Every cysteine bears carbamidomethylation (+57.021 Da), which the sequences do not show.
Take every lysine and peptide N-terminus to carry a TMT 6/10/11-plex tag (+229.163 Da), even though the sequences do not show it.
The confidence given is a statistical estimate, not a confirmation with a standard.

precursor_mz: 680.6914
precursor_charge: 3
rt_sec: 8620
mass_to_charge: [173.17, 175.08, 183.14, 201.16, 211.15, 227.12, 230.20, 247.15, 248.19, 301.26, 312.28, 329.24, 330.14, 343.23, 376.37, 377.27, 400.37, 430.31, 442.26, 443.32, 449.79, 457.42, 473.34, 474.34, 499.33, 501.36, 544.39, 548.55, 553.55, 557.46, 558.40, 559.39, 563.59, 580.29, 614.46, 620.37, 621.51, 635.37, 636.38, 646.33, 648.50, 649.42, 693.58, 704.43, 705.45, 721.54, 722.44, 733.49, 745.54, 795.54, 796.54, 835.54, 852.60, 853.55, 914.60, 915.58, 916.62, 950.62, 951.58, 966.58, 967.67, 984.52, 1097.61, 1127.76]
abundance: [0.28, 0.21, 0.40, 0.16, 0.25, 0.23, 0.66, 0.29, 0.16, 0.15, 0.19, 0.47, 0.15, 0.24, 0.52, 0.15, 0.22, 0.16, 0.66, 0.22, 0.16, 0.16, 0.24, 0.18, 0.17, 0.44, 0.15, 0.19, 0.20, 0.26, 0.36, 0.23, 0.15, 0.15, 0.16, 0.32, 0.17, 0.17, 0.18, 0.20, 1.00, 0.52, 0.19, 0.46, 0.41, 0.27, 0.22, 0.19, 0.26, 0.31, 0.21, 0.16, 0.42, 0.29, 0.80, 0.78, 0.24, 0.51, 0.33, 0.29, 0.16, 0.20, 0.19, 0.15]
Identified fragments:
m/z 175.08: y(1)+ +R
m/z 329.24: y(3)+ +PG
m/z 442.26: y(4)+ +I
m/z 557.46: y(5)+ +D
m/z 704.43: y(6)+ +F
m/z 914.60: y(8)+ +PI
m/z 343.23: b(1)+ +L
m/z 430.31: b(2)+ +S
m/z 501.36: b(3)+ +A
m/z 648.50: b(4)+ +F
m/z 795.54: b(5)+ +F
m/z 852.60: b(6)+ +G
m/z 966.58: b(7)+ +N
m/z 312.28: y(3)-NH3+
m/z 733.49: b(11)-H2O++
m/z 473.34: a(3)+
m/z 443.32: y(4)+ M+1
m/z 649.42: b(4)+ M+1
m/z 853.55: b(6)+ M+1
m/z 967.67: b(7)+ M+1
Best hit: LSAFFGNCPIFDIPGR (confident, 99%)
Molecular formula: C92[13C]4H143N22[15N]O24S
Mass error: +1.1 ppm
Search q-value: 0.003
Protein match: Probable ATP-dependent RNA helicase DHX40 (DHX40, Q8IX18)
Order taken from the database: P9-I10, P14-G15

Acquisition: The sample was prepared from Homo sapiens. Digestion was done with trypsin. Mass spectrometer: Orbitrap Fusion. Fragmentation method: HCD. Fragment tolerance: 0.5 m/z.